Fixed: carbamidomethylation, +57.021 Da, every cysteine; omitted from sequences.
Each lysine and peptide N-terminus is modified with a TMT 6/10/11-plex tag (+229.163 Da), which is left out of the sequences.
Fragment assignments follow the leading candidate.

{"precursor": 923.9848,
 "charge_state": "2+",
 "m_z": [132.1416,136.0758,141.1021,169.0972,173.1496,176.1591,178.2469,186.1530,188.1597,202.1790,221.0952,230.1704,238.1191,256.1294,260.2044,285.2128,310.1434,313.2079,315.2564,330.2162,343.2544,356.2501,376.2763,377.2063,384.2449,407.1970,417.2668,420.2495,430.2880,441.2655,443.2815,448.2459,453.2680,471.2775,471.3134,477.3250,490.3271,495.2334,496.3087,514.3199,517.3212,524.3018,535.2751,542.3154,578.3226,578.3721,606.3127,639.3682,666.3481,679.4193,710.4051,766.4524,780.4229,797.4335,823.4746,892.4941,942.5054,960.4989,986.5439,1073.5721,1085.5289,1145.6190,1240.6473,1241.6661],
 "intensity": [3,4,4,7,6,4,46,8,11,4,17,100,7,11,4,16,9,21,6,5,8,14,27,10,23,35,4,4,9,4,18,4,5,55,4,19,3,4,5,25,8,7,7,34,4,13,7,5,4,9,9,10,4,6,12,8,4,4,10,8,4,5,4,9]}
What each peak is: {"immonium Y": 136.0758, "cleaved tag": 230.1704, "y(1)": 376.2763, "b(1)": 377.2063, "b(2)-CH4SO": 384.2449, "a(2)": 420.2495, "b(2)": 448.2459, "b(3)-CH4SO": 471.2775, "y(2)": 477.3250, "b(3)": 535.2751, "b(4)-CH4SO": 542.3154, "y(3)": 578.3721, "b(4)": 606.3127, "b(5)-CH4SO": 639.3682, "y(4)": 679.4193, "b(6)-CH4SO": 710.4051, "y(5)": 766.4524, "b(7)-CH4SO": 797.4335, "y(6)": 823.4746, "b(8)-CH4SO": 960.4989, "y(7)": 986.5439, "y(8)": 1073.5721, "y(10)": 1241.6661}
Assignment: M[+15.9949]ASAPASYGSTTTK (0.99)
Modifications: oxidation on M1 | Molecular formula: C73[13C]8H133N17[15N]2O27S | Theoretical neutral mass: 1845.9548 Da | Precursor mass error: +0.1 ppm | Bond coverage: 12 of 13 | Protein's organism: Homo sapiens | Measured neutral mass: 1845.955 Da

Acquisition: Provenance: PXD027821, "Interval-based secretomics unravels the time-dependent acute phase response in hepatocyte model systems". Taxonomy: Homo sapiens. Recorded for this sample: material: secretome (cell culture supernatant). The digest was prepared with trypsin. The measurements were made on Q Exactive.